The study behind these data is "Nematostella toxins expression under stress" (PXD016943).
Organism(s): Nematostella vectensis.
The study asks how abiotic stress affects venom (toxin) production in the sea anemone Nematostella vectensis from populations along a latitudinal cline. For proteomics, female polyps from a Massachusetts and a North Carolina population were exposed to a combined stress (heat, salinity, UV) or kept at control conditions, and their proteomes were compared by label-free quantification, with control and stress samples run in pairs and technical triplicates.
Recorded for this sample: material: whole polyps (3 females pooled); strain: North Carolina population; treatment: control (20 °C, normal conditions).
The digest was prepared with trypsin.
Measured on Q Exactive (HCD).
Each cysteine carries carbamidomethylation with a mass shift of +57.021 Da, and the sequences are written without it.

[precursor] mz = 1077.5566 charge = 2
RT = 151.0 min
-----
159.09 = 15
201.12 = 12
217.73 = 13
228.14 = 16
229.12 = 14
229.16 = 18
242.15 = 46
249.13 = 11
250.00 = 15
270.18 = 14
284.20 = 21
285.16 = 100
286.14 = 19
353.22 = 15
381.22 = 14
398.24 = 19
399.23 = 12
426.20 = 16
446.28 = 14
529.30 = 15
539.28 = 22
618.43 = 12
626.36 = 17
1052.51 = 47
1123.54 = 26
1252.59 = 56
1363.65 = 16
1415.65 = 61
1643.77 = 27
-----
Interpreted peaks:
m/z 446.28: y(3)
m/z 1052.51: y(8)
m/z 1123.54: y(9)
m/z 1252.59: y(10)
m/z 1415.65: y(11)
m/z 1643.77: y(13)
m/z 228.14: b(2)
m/z 285.16: b(3)
m/z 398.24: b(4)
m/z 626.36: b(6)
m/z 381.22: b(4)-NH3
m/z 201.12: internal LD-CO
m/z 229.12: internal LD
m/z 284.20: internal GLL
m/z 399.23: internal GLLD
m/z 159.09: immonium W
Likeliest peptide: INGLLDLYEASFDEQWLK (90%)
Theoretical neutral mass: 2153.0681 Da; Intensity explained: 67%; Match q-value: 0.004; Protein match: Spermatogenesis-associated protein 20-like TRX domain-containing protein (NEMVEDRAFT_v1g171824, A7SLB5); Location: 532-549